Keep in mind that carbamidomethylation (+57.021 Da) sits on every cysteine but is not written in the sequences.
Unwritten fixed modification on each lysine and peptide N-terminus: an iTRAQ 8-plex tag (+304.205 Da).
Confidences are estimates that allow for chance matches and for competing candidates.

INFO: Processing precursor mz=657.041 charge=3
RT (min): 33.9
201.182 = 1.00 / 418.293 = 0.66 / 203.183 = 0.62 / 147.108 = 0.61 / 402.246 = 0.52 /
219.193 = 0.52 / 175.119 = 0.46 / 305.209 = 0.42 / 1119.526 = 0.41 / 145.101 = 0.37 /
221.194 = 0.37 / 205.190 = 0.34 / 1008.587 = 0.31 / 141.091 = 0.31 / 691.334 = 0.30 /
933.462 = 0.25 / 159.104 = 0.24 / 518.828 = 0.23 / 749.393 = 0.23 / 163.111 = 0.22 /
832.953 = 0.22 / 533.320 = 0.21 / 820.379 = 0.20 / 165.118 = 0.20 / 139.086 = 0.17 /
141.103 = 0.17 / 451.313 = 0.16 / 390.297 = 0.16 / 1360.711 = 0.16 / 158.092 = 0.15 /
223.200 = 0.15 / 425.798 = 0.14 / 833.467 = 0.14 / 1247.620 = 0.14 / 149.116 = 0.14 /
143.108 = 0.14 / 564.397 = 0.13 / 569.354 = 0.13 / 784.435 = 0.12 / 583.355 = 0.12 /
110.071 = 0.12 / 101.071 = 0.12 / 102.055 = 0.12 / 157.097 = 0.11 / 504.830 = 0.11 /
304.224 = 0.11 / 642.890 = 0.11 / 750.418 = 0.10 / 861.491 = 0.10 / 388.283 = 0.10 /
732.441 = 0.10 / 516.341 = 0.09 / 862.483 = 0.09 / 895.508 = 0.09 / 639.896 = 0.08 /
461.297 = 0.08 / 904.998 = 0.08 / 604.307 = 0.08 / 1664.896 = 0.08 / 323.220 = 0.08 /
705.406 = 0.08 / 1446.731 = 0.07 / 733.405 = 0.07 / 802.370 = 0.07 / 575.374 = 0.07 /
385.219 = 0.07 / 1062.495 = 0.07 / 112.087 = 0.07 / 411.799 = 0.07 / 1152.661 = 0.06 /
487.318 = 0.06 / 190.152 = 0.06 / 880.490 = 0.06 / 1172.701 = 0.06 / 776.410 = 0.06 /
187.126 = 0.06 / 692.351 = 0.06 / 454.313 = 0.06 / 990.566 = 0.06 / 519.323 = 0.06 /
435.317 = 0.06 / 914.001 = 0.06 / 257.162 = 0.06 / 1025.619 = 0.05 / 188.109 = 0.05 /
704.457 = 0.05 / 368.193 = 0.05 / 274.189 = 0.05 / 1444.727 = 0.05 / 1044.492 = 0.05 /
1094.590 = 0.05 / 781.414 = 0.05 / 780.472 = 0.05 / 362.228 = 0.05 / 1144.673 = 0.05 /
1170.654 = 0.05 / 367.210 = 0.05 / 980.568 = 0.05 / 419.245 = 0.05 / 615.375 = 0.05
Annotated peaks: 418.29 -> b1, 402.25 -> y3, 175.12 -> y1, 1119.53 -> y10, 691.33 -> y6, 933.46 -> y8, 518.83 -> b4++, 820.38 -> y7, 390.30 -> a1, 158.09 -> y1-NH3, 425.80 -> b2++, 784.44 -> b9++, 101.07 -> immonium Q, 102.06 -> immonium E, 639.90 -> b6++, 604.31 -> y5, 802.37 -> y7-H2O, 575.37 -> b5++, 385.22 -> y3-NH3, 1062.50 -> y9, 112.09 -> immonium R-NH3, 776.41 -> y11++, 454.31 -> b3++, 257.16 -> y2-NH3, 274.19 -> y2, 1044.49 -> y9-H2O
Best candidate: LKGELESSDQVR
Certainty: 0.99
Also possible: none close
Chemical formula: C70[13C]14H145N23[15N]2O28
Monoisotopic mass: 1968.1101 Da
Matched intensity: 29%
Backbone bonds with an ion: 10 of 11
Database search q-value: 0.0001
Residues the ladder does not order: S8-D9

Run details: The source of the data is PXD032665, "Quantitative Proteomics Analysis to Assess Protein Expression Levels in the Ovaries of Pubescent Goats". Source species: Capra hircus. The sample: strain: Anhui white goat; material: ovary; itraq mix: prepubertal and pubertal ovaries. Digested with trypsin. Instrument = Q Exactive HF.